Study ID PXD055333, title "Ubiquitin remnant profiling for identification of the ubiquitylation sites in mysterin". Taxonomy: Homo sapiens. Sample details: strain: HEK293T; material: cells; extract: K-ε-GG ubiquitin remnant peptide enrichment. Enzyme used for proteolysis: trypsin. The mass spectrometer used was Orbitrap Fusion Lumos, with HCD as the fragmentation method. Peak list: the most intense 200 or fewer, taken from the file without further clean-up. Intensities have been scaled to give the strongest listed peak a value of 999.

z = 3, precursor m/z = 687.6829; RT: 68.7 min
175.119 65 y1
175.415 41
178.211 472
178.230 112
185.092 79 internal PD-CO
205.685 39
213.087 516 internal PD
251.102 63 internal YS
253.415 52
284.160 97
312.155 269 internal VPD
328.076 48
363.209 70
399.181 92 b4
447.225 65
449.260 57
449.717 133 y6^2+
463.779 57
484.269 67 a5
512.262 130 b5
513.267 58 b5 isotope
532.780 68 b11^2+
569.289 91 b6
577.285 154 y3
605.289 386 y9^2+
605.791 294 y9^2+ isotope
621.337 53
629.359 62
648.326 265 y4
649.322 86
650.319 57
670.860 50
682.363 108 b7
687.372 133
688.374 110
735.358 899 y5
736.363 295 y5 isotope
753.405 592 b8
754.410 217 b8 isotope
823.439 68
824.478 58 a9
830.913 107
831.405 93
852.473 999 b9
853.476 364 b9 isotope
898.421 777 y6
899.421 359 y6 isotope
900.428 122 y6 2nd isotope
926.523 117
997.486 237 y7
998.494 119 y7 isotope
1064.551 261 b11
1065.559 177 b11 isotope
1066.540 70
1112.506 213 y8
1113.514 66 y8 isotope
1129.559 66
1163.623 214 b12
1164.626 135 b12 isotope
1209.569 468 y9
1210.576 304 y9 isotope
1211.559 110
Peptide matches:
1) GFGHIGIAVPDVYSAC(cam)K(gg)R: very strong, 99%
Chemical formula: C91H141N27O26S
Theoretical neutral mass: 2060.0262 Da
Precursor error: +0.3 ppm
Explained intensity: 81%
Cleavages seen: 13 of 17
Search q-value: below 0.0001
Protein match: Lactoylglutathione lyase (GLO1, Q04760)
Residues: 124-141
Protein's organism: Homo sapiens
Measured neutral mass: 2060.027 Da